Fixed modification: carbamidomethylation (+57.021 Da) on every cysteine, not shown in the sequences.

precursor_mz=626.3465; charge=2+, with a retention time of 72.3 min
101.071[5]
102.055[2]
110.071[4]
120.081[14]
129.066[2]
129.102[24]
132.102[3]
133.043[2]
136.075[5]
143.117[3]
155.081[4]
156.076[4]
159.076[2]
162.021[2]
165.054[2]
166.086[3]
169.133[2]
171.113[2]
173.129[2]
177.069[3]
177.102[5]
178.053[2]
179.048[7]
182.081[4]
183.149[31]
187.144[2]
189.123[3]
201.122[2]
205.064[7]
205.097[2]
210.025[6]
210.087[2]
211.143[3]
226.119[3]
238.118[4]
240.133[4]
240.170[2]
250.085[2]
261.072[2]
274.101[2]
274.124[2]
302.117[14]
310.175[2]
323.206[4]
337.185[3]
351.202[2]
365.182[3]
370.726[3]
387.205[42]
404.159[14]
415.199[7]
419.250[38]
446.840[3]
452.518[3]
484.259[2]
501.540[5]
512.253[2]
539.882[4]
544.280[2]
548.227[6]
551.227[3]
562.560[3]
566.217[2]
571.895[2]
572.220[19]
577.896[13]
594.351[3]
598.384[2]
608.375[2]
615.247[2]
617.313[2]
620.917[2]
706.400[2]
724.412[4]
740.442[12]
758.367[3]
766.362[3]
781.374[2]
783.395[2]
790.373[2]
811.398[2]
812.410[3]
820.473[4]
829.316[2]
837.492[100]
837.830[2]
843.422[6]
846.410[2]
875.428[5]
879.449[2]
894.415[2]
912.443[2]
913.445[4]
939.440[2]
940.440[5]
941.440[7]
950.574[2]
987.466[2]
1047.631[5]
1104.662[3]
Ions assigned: y1 = 132.102, y7 = 740.442, y7^2 = 370.726, y8 = 837.492, y8^2 = 419.250, y9 = 950.574, y10 = 1047.631, b2 = 205.064, b3 = 302.117, b4 = 415.199, b5 = 512.253, y8-NH3 = 820.473, b3-CH4SO = 238.118, b4-CH4SO = 351.202, a2 = 177.069, a3 = 274.124, a4 = 387.205, a5 = 484.259, prec-CH4SO^2 = 594.351
Assignment: M(+15.99)GPIPPAVNARL
Probability: 99%
Not ruled out: none found
Formula: C55H94N16O15S; Monoisotopic mass: 1250.6805 Da; Precursor mass error: -1.7 ppm; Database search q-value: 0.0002; From protein: Glutathione S-transferase kappa 1 (GSTK1, Q9Y2Q3); Residues: 215-226

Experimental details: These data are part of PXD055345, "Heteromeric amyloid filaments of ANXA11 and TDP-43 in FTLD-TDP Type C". Taxonomy: Homo sapiens. Recorded for this sample: material: prefrontal cortex, sarkosyl-insoluble filament extract; clinical group: FTLD-TDP type C; extract: sarkosyl-insoluble, chymotrypsin digest; fraction: 4. Digest: chymotrypsin. Setup: Q Exactive Plus, HCD.